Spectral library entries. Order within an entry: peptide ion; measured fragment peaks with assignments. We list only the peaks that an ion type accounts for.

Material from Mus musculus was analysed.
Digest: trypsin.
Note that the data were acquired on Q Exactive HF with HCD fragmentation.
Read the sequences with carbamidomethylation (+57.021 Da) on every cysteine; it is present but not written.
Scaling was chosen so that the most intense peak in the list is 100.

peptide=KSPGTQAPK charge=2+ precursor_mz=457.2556
129.102 = 100 "y1-H2O" / 130.086 = 10 "y1-NH3" / 147.113 = 11 "y1" / 198.123 = 6 "b2-H2O" / 199.107 = 5 "b2-NH3" / 216.133 = 9 "b2" / 226.154 = 5 "y2-H2O" / 244.165 = 16 "y2" /
315.202 = 3 "y3" / 340.689 = 2 "y7-H2O²⁺" / 349.694 = 15 "y7²⁺" / 384.186 = 6 "PGTQ internal" / 455.224 = 17 "PGTQA internal" / 544.311 = 2 "y5" / 601.332 = 9 "y6" / 698.382 = 36 "y7" /
767.396 = 2 "b8" / 785.413 = 13 "y8"
ID confidence: confident, 99%

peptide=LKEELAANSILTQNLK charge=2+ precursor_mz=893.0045
129.102 = 100 "y1-H2O" / 130.086 = 8 "y1-NH3" / 147.113 = 21 "y1" / 242.186 = 23 "b2" / 315.164 = 5 "NSI internal" / 371.227 = 17 "b3" / 372.174 = 14 "EEL internal" / 374.239 = 14 "y3" /
443.216 = 5 "EELA internal" / 457.238 = 5 "LTQN internal" / 485.273 = 5 "y4-NH3" / 500.273 = 14 "b4" / 502.300 = 6 "y4" / 603.346 = 23 "y5" / 684.384 = 7 "b6" / 716.430 = 18 "y6" /
916.543 = 14 "y8" / 1030.588 = 21 "y9" / 1101.619 = 34 "y10" / 1172.661 = 27 "y11" / 1414.789 = 7 "y13" / 1543.818 = 15 "y14"
ID confidence: confident, 99%

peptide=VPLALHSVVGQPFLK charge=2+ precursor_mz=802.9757
120.081 = 46 "imm F" / 129.102 = 75 "y1-H2O" / 130.086 = 32 "y1-NH3" / 147.112 = 59 "y1" / 169.133 = 29 "a2" / 183.149 = 31 "PL-CO internal" / 197.128 = 40 "b2" / 211.144 = 37 "PL internal" /
217.133 = 41 "PF-CO internal" / 242.185 = 9 "y2-H2O" / 245.128 = 31 "PF internal" / 251.149 = 9 "LH internal" / 260.196 = 52 "y2" / 282.180 = 64 "PLA internal" / 310.212 = 19 "b3" / 343.196 = 13 "SVVG internal" /
353.253 = 9 "a4" / 358.213 = 21 "PFL internal" / 381.249 = 51 "b4" / 395.265 = 30 "PLAL internal" / 494.335 = 23 "b5" / 504.315 = 100 "y4" / 532.319 = 10 "PLALH internal" / 556.312 = 13 "y10²⁺" /
603.398 = 8 "a6" / 631.391 = 8 "b6" / 689.396 = 27 "y6" / 700.404 = 11 "b7-H2O" / 718.423 = 11 "b7" / 753.447 = 8 "y14²⁺" / 788.463 = 27 "y7" / 799.486 = 8 "b8-H2O" /
817.488 = 23 "b8" / 916.565 = 12 "b9" / 974.564 = 43 "y9" / 1101.633 = 40 "b11" / 1111.622 = 48 "y10" / 1224.703 = 10 "y11"
ID confidence: confident, 99%

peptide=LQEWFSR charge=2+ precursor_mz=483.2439
120.081 = 100 "imm F" / 158.092 = 17 "y1-NH3" / 159.092 = 20 "imm W" / 175.119 = 68 "y1" / 225.123 = 10 "b2-NH3" / 242.150 = 16 "b2" / 245.127 = 13 "y2-NH3" / 262.150 = 11 "y2" /
392.191 = 10 "y3-NH3" / 409.220 = 16 "y3" / 417.696 = 10 "y6-H2O²⁺" / 595.296 = 32 "y4" / 706.333 = 9 "y5-H2O" / 724.339 = 58 "y5" / 835.370 = 18 "y6-NH3" / 852.400 = 14 "y6"
ID confidence: confident, 99%

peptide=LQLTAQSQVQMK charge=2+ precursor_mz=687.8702
129.102 = 60 "y1-H2O" / 130.086 = 22 "y1-NH3" / 147.112 = 42 "y1" / 214.154 = 14 "a2" / 225.122 = 27 "b2-NH3" / 242.149 = 100 "b2" / 278.151 = 17 "y2" / 355.232 = 5 "b3" /
388.196 = 14 "y3-H2O" / 389.184 = 21 "y3-NH3" / 406.208 = 17 "y3" / 505.276 = 18 "y4" / 633.333 = 5 "y5" / 720.364 = 24 "y6" / 831.405 = 6 "y7-NH3" / 848.413 = 15 "y7" /
919.469 = 25 "y8" / 1020.511 = 39 "y9" / 1133.592 = 37 "y10"
ID confidence: confident, 99%